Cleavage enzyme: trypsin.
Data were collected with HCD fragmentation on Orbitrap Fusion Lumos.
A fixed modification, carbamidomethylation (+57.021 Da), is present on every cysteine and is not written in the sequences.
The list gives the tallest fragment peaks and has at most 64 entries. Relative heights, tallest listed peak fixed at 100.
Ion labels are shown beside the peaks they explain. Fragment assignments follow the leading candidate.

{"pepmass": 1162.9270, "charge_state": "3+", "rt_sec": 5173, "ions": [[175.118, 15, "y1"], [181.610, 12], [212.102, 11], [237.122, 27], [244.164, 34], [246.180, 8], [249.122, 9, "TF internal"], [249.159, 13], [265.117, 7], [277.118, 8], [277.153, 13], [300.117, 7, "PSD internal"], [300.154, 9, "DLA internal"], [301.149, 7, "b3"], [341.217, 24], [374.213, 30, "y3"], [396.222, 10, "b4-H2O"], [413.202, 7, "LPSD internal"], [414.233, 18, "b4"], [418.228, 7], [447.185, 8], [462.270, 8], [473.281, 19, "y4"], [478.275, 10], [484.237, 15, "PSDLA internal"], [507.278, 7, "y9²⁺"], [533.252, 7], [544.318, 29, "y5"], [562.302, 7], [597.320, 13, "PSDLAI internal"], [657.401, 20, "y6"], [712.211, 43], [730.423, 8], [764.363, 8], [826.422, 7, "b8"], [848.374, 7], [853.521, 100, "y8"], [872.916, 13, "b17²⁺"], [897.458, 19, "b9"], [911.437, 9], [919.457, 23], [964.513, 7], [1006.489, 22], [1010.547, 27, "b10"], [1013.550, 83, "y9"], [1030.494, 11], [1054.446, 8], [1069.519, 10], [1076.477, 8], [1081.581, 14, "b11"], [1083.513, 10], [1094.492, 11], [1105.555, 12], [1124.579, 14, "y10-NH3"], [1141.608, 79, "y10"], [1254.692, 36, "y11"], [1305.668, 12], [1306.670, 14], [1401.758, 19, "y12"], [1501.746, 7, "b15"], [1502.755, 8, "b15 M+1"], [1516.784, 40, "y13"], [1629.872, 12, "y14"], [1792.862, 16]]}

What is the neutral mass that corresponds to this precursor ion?
The expression (m/z − 1.00728) × 3 evaluates to 3485.759 Da.

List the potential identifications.
DGKLPSDLAIATFGDNELLDFLQCPVLAVAQR (secure, 99%)

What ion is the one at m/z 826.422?
m/z 826.422 is b8: the first 8 residues (DGKLPSDL), charge 1+.

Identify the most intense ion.
Assignment for m/z 853.521: y8, i.e. the last 8 residues (PVLAVAQR), charge 1+.

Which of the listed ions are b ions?
b3, b4, b8, b9, b10, b11, b15 and b17.

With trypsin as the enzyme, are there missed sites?
Missed sites: 1, after K3.